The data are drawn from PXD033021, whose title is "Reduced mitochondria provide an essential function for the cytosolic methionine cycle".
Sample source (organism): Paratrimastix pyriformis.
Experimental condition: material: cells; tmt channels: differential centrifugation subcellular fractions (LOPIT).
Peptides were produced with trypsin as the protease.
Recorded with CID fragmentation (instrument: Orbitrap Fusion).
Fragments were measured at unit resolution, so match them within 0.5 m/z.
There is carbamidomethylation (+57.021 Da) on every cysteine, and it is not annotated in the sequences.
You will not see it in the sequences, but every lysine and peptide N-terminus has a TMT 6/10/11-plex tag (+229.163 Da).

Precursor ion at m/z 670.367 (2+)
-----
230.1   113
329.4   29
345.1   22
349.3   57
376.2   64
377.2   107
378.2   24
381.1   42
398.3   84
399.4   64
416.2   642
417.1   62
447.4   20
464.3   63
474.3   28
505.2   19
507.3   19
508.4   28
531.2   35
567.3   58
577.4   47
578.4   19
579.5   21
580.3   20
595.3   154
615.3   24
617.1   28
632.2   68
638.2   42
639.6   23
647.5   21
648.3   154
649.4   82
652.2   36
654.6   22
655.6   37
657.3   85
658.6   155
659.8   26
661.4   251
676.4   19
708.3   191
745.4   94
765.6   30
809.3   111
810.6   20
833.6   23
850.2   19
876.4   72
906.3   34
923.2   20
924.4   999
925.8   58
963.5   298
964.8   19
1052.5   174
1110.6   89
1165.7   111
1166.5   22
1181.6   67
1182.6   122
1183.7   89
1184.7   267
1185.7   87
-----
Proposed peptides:
1. FSMITDQLR	99%
Chemical formula: C56[13C]4H99N14[15N]O17S
Share of listed intensity explained: 63%
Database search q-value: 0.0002
Protein: Dynein heavy chain 5 (PAPYR_5946, A0ABQ8UM14)
Species: Paratrimastix pyriformis
Stretches of unproven order: none
Peak annotations:
  349.3 a1
  377.2 b1
  378.2 b1 13C
  398.3 y3-H2O
  416.2 y3
  417.1 y3 13C
  464.3 b2
  531.2 y4
  567.3 a3
  577.4 b3-H2O
  578.4 b3-H2O 13C
  595.3 b3
  615.3 y5-NH3
  661.4 prec-H2O++
  708.3 b4
  745.4 y6
  809.3 b5
  876.4 y7
  906.3 b6-H2O
  924.4 b6
  963.5 y8
  1052.5 b7
  1165.7 b8
  1166.5 b8 13C